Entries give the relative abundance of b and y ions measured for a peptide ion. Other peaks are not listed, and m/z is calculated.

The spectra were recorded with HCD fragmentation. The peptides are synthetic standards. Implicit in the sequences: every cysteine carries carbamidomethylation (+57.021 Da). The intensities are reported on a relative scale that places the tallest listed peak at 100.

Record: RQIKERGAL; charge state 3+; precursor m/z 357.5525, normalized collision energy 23
> 132.102  24 = y1
> 263.677  4 = b4(2+)
> 285.167  46 = b2
> 328.198  5 = b5(2+)
> 337.203  9 = y6(2+)
> 398.251  55 = b3
> 406.248  6 = b6(2+)
> 416.262  17 = y4
> 434.759  9 = b7(2+)
> 470.278  87 = b8(2+)
> 526.346  9 = b4
> 545.304  100 = y5
> 673.399  42 = y6
> 786.483  5 = y7

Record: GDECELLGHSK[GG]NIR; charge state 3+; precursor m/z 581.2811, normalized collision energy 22
> 173.056  24 = b2
> 302.098  14 = b3
> 434.741  7 = y6(2+)
> 462.129  6 = b4
> 463.252  54 = y7(2+)
> 519.794  43 = y8(2+)
> 576.336  49 = y9(2+)
> 591.172  7 = b5
> 640.857  68 = y10(2+)
> 704.256  9 = b6
> 720.872  100 = y11(2+)
> 731.416  4 = y5
> 785.394  52 = y12(2+)
> 817.340  9 = b7

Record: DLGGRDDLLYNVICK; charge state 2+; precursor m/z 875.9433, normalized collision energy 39
> 147.113  21 = y1
> 229.118  7 = b2
> 307.143  100 = y2
> 343.161  1 = b4
> 420.228  18 = y3
> 421.704  4 = b8(2+)
> 478.246  5 = b9(2+)
> 499.262  8 = b5
> 519.296  4 = y4
> 559.777  2 = b10(2+)
> 614.289  20 = b6
> 633.339  3 = y5
> 666.333  3 = b12(2+)
> 729.316  53 = b7
> 796.402  4 = y6
> 842.400  47 = b8
> 955.484  95 = b9
> 1118.548  42 = b10
> 1232.591  76 = b11
> 1331.659  16 = b12
> 1444.743  4 = b13

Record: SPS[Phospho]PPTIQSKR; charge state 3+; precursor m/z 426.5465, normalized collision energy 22
> 175.119  3 = y1
> 185.092  19 = b2
> 259.656  3 = y4(2+)
> 303.214  1 = y2
> 316.198  3 = y5(2+)
> 352.090  4 = b3
> 366.722  1 = y6(2+)
> 390.246  17 = y3
> 415.248  22 = y7(2+)
> 463.775  100 = y8(2+)
> 518.305  20 = y4
> 631.389  3 = y5
> 732.436  2 = y6
> 829.489  5 = y7

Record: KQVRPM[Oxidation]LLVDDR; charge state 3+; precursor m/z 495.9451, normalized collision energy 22
> 175.119  14 = y1
> 290.146  100 = y2
> 598.845  100 = b10(2+)
> 615.337  29 = y10(2+)
> 679.366  86 = y11(2+)

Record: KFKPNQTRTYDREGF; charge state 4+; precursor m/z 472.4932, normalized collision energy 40
> 166.086  8 = y1
> 223.108  4 = y2
> 276.171  9 = b2
> 495.236  4 = y12(3+)
> 508.251  13 = y4
> 522.249  2 = y8(2+)
> 537.934  4 = y13(3+)
> 572.773  11 = y9(2+)
> 623.278  6 = y5
> 636.802  11 = y10(2+)
> 693.823  12 = y11(2+)
> 742.350  100 = y12(2+)
> 786.342  3 = y6
> 806.397  3 = y13(2+)
> 887.389  4 = y7